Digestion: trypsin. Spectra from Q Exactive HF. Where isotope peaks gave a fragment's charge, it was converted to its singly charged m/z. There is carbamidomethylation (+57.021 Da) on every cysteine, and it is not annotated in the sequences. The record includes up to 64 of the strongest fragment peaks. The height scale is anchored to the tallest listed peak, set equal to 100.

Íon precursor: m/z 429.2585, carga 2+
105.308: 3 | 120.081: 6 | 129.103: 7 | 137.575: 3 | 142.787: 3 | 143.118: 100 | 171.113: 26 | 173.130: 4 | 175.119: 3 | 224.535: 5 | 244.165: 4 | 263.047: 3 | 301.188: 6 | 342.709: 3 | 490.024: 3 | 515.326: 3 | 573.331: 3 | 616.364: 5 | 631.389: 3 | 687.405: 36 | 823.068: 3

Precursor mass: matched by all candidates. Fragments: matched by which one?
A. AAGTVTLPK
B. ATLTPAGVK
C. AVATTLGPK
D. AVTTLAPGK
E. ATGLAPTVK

C, which is AVATTLGPK. Number of matched b and y ions: 1 for A, 0 for B, 6 for C, 3 for D and 1 for E.

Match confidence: very high
Assigned peaks: y2 244.165; y3 301.188; y5 515.326; y6 616.364; y7 687.405; b2 171.113; y1-H2O 129.103; a2 143.118